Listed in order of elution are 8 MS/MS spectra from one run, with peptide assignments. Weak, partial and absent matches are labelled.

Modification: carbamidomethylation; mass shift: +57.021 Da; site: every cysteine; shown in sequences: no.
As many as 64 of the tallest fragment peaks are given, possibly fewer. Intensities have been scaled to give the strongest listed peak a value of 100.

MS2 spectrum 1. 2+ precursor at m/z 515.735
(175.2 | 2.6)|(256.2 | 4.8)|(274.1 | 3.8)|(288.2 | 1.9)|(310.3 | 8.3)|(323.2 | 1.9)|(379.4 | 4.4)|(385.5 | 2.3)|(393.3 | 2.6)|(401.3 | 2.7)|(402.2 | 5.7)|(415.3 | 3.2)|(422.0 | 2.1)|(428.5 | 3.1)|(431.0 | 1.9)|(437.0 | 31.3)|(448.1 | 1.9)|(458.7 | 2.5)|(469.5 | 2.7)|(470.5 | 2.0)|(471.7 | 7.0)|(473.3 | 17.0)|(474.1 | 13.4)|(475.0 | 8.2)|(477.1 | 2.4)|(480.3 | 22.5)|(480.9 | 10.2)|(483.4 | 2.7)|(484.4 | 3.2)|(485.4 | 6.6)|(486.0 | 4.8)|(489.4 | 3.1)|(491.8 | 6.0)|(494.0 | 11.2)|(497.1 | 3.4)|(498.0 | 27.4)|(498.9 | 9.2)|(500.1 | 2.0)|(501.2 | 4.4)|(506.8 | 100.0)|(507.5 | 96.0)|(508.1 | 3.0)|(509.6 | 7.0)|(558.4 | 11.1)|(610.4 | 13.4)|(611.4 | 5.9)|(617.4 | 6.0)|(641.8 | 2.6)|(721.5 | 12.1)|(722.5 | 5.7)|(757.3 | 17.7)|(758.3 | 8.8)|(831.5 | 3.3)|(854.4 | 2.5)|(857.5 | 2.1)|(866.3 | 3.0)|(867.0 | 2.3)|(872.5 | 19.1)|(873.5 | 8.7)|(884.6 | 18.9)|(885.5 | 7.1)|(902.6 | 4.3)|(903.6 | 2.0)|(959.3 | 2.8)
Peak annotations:
ion	m/z
y2 +YK	310.3
y3 +Y	473.3
y4 +H	610.4
y5 +F	757.3
y5++	379.4
y6 +D	872.5
y6++	437.0
y7++ +S	480.3
b3 +ASD	274.1
b5 +FH	558.4
b6 +Y	721.5
b7 +Y	884.6
b3-H2O	256.2
a4	393.3
prec-H2O++	506.8
y4 M+1	611.4
b6 M+1	722.5
y5 M+1	758.3
y6 M+1	873.5
b7 M+1	885.5
Leading candidate: ASDFHYYK
Reliability: 99%
Formula: C49H63N11O14; Monoisotopic mass: 1029.4556 Da

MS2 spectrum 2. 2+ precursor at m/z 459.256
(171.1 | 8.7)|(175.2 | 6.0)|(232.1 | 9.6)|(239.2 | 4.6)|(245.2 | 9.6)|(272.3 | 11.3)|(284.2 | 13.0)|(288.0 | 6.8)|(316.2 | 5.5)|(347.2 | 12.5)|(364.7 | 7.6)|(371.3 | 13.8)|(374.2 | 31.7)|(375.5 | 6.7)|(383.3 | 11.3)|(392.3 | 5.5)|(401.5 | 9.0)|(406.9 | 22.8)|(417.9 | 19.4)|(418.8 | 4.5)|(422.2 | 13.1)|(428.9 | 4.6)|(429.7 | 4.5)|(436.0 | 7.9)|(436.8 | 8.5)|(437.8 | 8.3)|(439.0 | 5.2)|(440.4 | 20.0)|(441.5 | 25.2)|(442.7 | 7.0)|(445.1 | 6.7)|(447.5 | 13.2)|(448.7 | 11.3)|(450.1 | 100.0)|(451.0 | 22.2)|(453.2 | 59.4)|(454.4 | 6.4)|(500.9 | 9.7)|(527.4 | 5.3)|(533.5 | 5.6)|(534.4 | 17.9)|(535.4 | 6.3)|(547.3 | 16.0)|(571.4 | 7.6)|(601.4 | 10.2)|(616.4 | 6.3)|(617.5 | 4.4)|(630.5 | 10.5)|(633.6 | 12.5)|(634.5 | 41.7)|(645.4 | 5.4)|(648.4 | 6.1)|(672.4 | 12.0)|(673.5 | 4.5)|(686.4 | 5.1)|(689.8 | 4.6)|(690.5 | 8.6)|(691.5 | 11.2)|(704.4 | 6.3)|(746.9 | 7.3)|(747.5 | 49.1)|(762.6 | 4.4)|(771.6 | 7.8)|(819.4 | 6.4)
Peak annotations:
ion	m/z
y1 +R	175.2
y2 +G	232.1
y3 +D	347.2
y5 +SI	547.3
y6 +S	634.5
y7 +I	747.5
y7++	374.2
b2 +AV	171.1
b3 +I	284.2
b4 +S	371.3
b6 +SI	571.4
b7 +D	686.4
y6-H2O	616.4
prec-H2O++	450.1
Leading candidate: AVISSIDGR
Reliability: 80%
Alternatives: another sequence or form, probability 20%

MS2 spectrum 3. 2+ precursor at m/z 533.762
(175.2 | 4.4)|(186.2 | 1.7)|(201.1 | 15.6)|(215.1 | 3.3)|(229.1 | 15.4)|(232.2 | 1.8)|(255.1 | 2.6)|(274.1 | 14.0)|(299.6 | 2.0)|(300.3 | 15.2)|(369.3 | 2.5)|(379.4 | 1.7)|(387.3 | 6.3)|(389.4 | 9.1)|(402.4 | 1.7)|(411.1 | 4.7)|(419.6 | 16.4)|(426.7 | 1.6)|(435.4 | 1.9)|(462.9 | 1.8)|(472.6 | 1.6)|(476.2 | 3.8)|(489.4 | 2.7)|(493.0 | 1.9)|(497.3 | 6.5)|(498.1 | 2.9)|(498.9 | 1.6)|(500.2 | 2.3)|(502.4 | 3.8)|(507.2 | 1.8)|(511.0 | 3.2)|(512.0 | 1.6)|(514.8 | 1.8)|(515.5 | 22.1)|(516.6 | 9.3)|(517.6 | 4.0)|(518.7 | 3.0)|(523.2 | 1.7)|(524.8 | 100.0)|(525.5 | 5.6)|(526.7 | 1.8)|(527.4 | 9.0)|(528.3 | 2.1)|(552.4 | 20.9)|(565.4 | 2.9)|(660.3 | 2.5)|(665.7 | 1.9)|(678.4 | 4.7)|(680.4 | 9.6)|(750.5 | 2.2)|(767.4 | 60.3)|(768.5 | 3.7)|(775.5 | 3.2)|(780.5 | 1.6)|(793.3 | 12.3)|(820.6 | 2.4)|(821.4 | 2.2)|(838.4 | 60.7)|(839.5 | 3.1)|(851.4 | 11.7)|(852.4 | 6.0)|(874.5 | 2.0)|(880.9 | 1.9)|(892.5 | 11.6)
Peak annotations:
ion	m/z
y1 +R	175.2
y2 +V	274.1
y3 +D	389.4
y4 +Y	552.4
y5 +Q	680.4
y6 +S	767.4
y7 +A	838.4
b2 +DL	229.1
b3 +A	300.3
b4 +S	387.3
b5 +Q	515.5
b6 +Y	678.4
b7 +D	793.3
b8 +V	892.5
y6-NH3	750.5
y7-H2O	820.6
b4-H2O	369.3
b5-H2O	497.3
b6-H2O	660.3
b7-H2O	775.5
a2	201.1
prec-H2O++	524.8
b5-H2O M+1	498.1
b5 M+1	516.6
y6 M+1	768.5
y7 M+1	839.5
Leading candidate: DLASQYDVR
Reliability: 99%
Formula: C45H71N13O17; Monoisotopic mass: 1065.5091 Da

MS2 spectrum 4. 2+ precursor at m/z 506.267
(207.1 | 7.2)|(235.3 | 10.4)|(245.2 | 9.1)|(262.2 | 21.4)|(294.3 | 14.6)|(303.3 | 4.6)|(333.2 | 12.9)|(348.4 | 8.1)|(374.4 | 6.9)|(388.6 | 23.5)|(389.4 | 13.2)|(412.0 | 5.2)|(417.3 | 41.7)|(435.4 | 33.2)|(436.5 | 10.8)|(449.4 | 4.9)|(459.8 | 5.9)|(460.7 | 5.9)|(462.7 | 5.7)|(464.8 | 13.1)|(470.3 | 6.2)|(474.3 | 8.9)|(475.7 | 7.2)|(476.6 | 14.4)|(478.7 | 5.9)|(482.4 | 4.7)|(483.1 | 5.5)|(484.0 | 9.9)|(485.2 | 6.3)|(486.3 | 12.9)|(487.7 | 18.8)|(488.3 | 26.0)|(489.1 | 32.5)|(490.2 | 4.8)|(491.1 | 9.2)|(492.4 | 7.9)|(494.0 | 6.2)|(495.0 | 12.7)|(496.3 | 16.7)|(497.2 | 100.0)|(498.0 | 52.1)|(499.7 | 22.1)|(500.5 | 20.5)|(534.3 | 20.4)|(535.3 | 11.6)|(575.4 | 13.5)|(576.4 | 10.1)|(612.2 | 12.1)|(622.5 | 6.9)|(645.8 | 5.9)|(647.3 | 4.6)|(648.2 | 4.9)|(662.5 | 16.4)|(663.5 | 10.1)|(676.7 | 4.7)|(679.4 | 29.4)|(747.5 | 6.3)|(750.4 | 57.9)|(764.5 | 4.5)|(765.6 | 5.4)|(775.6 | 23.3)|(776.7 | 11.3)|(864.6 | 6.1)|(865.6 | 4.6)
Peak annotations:
ion	m/z
y5	622.5
y6 +G	679.4
y7 +A	750.4
y8 +N	864.6
b2 +FN	262.2
b3 +A	333.2
b7	764.5
b2-NH3	245.2
prec-H2O++	497.2
Leading candidate: FNAGLNFTK
Reliability: 90%
Formula: C47H70N12O13; Monoisotopic mass: 1010.5185 Da

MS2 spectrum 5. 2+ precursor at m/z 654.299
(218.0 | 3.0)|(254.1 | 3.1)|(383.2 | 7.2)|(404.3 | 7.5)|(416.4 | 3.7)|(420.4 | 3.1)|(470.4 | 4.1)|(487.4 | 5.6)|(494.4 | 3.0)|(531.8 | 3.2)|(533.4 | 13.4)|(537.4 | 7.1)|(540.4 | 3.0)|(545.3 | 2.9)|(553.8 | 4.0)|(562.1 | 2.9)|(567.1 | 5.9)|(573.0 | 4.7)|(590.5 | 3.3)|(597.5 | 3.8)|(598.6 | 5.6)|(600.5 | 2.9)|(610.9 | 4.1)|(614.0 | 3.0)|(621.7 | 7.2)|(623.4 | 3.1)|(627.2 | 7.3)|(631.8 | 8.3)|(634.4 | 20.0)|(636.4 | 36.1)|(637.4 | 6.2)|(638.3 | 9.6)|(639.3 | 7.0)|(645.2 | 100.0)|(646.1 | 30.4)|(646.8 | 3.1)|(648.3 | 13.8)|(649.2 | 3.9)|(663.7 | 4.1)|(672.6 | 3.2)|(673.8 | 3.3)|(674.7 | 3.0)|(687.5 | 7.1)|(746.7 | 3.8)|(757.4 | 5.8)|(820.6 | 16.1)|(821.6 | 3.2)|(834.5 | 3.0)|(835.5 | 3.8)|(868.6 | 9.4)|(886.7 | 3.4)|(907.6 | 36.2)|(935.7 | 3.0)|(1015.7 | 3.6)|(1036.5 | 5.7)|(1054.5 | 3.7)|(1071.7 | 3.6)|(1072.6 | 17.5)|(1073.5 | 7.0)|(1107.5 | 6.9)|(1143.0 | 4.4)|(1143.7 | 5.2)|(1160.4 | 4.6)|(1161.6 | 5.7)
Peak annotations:
ion	m/z
y3 +WAK	404.3
y4 +E	533.4
y5 +T	634.4
y6 +W	820.6
y7 +S	907.6
y8 +E	1036.5
y9 +A	1107.5
b4-H2O	383.2
b7-H2O	757.4
b9-H2O	1072.6
prec-H2O++	645.2
y6 M+1	821.6
b9-H2O M+1	1073.5
Leading candidate: EAAESWTEWAK
Reliability: 99%
Formula: C59H82N14O20; Monoisotopic mass: 1306.5830 Da

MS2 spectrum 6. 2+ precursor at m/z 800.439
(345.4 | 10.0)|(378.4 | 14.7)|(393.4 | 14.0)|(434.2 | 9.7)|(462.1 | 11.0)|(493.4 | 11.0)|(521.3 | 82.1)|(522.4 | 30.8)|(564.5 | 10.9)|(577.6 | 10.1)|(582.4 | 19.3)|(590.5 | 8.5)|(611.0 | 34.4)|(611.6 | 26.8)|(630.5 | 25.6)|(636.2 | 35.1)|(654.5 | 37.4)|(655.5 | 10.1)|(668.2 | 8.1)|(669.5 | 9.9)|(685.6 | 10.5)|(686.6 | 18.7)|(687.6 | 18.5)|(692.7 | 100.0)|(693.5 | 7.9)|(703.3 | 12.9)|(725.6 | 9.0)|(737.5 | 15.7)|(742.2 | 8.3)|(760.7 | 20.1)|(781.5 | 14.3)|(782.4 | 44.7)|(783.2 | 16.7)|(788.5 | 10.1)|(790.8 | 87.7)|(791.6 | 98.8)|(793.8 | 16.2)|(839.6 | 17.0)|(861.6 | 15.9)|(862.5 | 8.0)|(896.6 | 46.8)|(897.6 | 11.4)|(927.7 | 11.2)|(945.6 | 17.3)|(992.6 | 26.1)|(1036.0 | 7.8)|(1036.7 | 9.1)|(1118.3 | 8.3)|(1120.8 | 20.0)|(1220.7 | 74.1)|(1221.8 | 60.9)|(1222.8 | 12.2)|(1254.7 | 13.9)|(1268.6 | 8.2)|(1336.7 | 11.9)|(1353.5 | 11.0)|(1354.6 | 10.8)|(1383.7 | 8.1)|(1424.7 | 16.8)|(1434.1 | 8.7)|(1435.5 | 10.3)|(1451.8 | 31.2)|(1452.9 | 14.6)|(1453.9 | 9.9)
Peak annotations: no assignments
Leading candidate: no peptide assigned

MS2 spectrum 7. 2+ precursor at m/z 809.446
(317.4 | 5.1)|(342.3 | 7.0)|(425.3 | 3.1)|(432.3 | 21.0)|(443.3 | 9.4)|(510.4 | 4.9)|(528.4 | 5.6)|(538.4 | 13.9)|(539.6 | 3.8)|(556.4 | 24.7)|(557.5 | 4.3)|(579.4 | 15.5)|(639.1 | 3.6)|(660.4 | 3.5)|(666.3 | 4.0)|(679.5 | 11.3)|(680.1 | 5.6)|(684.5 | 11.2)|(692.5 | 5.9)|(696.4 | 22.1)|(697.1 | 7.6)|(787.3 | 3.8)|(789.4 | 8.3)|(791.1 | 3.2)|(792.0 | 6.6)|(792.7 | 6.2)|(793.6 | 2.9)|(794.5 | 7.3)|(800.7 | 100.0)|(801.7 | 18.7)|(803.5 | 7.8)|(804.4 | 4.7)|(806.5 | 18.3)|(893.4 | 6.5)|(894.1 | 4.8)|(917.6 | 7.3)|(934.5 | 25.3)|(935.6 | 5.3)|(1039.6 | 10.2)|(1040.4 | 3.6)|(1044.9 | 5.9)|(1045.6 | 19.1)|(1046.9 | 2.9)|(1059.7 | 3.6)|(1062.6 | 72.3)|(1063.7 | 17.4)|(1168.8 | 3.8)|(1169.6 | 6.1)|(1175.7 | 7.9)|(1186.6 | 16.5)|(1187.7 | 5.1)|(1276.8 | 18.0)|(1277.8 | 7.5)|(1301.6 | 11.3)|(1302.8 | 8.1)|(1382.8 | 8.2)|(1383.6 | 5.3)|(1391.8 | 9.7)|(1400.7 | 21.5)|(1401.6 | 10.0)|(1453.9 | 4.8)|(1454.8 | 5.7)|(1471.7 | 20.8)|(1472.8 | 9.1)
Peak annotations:
ion	m/z
y3 +VAK	317.4
y4 +D	432.3
y5 +F	579.4
y6 +L	692.5
y7 +N	806.5
y8 +Q	934.5
y9 +Q	1062.6
y10 +I	1175.7
y11 +T	1276.8
y11++	639.1
y12 +D	1391.8
y12++	696.4
b3 +LLD	342.3
b4 +T	443.3
b5 +I	556.4
b6 +Q	684.5
b9 +QNL	1039.6
b10 +F	1186.6
b11 +D	1301.6
b12 +V	1400.7
b13 +A	1471.7
y7-NH3	789.4
y8-NH3	917.6
y9-NH3	1045.6
b4-H2O	425.3
b5-H2O	538.4
b6-H2O	666.3
b7-H2O	794.5
b10-H2O	1168.8
b10-NH3	1169.6
b12-H2O	1382.8
b13-H2O	1453.9
b13-NH3	1454.8
a5	528.4
prec-H2O++	800.7
b5-H2O M+1	539.6
b5 M+1	557.5
y8 M+1	935.6
b9 M+1	1040.4
y9 M+1	1063.7
b10 M+1	1187.7
y11 M+1	1277.8
b11 M+1	1302.8
b12 M+1	1401.6
b13 M+1	1472.8
Leading candidate: LLDTIQQNLFDVAK
Reliability: 99%
Formula: C73H120N18O23; Monoisotopic mass: 1616.8774 Da

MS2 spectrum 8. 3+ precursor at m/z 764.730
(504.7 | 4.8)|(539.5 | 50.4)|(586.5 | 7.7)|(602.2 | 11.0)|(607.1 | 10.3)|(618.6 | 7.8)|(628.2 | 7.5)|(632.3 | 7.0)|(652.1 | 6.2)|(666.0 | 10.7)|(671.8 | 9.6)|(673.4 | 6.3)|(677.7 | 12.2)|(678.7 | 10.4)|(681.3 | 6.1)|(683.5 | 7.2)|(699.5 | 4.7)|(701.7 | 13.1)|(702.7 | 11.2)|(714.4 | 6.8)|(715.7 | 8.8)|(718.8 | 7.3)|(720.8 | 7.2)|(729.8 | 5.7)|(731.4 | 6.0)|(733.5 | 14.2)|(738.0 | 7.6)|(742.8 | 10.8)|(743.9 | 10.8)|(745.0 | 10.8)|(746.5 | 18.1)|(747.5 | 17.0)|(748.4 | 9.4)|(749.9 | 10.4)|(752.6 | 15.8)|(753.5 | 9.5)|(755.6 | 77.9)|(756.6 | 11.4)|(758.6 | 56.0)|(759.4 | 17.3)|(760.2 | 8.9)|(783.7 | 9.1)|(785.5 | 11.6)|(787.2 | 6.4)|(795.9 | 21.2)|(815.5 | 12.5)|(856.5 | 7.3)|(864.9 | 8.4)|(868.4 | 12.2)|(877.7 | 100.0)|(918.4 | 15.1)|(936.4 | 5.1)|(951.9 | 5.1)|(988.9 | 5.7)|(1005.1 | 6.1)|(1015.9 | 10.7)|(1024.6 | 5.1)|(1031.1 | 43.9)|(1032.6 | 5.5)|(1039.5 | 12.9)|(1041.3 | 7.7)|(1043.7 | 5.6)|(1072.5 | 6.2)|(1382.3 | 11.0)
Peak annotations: no assignments
Leading candidate: no reliable match

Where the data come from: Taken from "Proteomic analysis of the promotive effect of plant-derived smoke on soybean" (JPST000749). Sample conditions: organism: Glycine max (soybean). Proteolysis: trypsin. The instrument used was LTQ Orbitrap. Fragment m/z values are accurate only to about 0.5.